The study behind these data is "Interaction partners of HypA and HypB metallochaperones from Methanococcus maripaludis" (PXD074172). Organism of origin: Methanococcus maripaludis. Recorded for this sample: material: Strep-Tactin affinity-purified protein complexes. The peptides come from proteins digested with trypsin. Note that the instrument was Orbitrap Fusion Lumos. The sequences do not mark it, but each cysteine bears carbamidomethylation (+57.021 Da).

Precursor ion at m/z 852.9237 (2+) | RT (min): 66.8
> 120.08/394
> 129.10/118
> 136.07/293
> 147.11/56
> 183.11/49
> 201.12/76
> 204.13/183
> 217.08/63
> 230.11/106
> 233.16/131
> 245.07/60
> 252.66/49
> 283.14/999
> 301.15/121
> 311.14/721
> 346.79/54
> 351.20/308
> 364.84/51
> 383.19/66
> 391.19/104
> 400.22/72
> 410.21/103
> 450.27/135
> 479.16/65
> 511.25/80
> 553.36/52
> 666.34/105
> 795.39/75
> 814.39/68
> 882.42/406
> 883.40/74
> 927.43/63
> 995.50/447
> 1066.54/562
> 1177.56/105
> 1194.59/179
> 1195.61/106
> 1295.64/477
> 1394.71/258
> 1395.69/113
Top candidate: FYVTQALSESEVFGK
Reliability: firm, 99%
Lower-ranked matches: none
Molecular formula: C79H117N17O25
Calculated monoisotopic mass: 1703.8407 Da
Intensity explained: 86%
Backbone bonds with an ion: 12 of 14
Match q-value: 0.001
Residues the ladder does not order: F1-Y2, S10-E11
Peak assignments: a2 at 283.14; b2 at 311.14; y10 at 1066.54; y12 at 1295.64; y9 at 995.50; y8 at 882.42; immonium F at 120.08; y3 at 351.20; immonium Y at 136.07; y13 at 1394.71; y2 at 204.13; y11 at 1194.59; y4 at 450.27; internal TQA at 301.15; y1-H2O at 129.10; internal TQ at 230.11; y6 at 666.34; y11-NH3 at 1177.56; b3 at 410.21; b4 at 511.25; internal VT at 201.12; y7 at 795.39; internal VTQA at 400.22; internal SE at 217.08; y1 at 147.11; internal VT-H2O at 183.11